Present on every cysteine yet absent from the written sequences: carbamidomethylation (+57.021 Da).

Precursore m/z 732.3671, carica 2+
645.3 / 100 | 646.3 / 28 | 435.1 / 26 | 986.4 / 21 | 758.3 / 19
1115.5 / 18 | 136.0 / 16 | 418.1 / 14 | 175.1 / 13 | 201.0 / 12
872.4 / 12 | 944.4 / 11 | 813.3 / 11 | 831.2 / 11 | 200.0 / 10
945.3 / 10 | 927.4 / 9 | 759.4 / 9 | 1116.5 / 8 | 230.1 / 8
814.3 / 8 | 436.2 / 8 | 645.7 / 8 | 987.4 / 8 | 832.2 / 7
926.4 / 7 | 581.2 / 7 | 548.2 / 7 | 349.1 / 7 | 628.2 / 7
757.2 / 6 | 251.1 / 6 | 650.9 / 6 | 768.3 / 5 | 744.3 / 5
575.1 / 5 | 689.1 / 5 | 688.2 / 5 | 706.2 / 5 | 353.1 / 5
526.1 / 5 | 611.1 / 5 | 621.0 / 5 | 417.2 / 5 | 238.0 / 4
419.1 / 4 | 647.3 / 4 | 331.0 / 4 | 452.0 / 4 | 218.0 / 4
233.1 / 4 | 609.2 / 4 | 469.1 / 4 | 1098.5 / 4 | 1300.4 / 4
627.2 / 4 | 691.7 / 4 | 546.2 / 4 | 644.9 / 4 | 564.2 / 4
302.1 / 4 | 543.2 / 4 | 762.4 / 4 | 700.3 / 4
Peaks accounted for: y1 = 175.1 | b3-H2O = 331.0 | b3 = 349.1 | y3-H2O = 417.2 | y3-NH3 = 418.1 | y3-NH3 M+1 = 419.1 | y3 = 435.1 | y3 M+1 = 436.2 | y4 = 548.2 | a5 = 564.2 | b5-NH3 = 575.1 | y5-H2O = 627.2 | y5-NH3 = 628.2 | y5 = 645.3 | y11^2 = 650.9 | b6-H2O = 688.2 | b6-NH3 = 689.1 | b6 = 706.2 | y6 = 758.3 | y6 M+1 = 759.4 | y7 = 872.4 | y8 = 986.4 | y8 M+1 = 987.4 | y9 = 1115.5 | y9 M+1 = 1116.5
Top hit: YGQENNIPLPYR, 99%
Modified residues: none
Molecular formula: C66H98N18O20
Calculated mass: 1462.7205 Da
Precursor error: -0.6 ppm
Explained intensity: 55%
Backbone bonds with an ion: 9 of 11
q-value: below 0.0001
Source protein: Exoribonuclease II (Tery_3730, Q10Y88)
Measured neutral mass: 1462.720 Da

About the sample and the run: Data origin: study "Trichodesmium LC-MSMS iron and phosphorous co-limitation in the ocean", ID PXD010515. Material from Trichodesmium erythraeum IMS101 was analysed. Peptides were produced with trypsin as the protease. Acquisition was done on Orbitrap Fusion. Fragment tolerance: 0.5 m/z.